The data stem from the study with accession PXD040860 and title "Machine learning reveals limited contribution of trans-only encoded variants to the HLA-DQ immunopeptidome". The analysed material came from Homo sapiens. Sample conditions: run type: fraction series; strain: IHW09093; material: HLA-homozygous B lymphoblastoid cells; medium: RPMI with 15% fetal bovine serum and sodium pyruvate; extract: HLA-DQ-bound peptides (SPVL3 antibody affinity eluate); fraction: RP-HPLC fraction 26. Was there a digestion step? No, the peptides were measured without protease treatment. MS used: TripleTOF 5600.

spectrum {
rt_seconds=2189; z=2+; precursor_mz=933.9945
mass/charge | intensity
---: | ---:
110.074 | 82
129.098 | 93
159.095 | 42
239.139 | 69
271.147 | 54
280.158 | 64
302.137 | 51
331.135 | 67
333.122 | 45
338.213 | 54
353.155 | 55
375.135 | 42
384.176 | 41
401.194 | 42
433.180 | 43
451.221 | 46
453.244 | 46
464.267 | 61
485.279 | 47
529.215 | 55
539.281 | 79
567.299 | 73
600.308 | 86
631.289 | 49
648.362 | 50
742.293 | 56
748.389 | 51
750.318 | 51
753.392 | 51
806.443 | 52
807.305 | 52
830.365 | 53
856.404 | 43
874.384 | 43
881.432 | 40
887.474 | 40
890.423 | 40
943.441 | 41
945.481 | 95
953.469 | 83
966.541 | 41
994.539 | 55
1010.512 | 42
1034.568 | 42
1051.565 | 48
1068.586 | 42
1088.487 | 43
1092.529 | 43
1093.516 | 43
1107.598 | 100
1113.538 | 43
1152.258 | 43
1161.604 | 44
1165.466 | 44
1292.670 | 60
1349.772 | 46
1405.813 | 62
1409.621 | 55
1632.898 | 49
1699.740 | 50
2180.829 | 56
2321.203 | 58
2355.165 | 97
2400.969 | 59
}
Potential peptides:
#1 [Gln->pyro-Glu]-QVKNFVASHIANILNSE: fairly high
Modifications: cyclisation to pyroglutamate on the N-terminus
Error: +5.8 ppm
Share of listed intensity explained: 16%
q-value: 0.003
Organism: Homo sapiens
Neutral mass: 1865.974 Da
Order not fixed by the main ion series: Q1-N4, V6-S8, H9-I10, A11-N12, I13-N15, S16-E17
Peak annotations: b10 (1107.598); b5 (600.308); H immonium (110.074); b12 (1292.670); b7-NH3 (753.392); b15 (1632.898); b4 (453.244); b11-NH3 (1161.604); y9 (1010.512)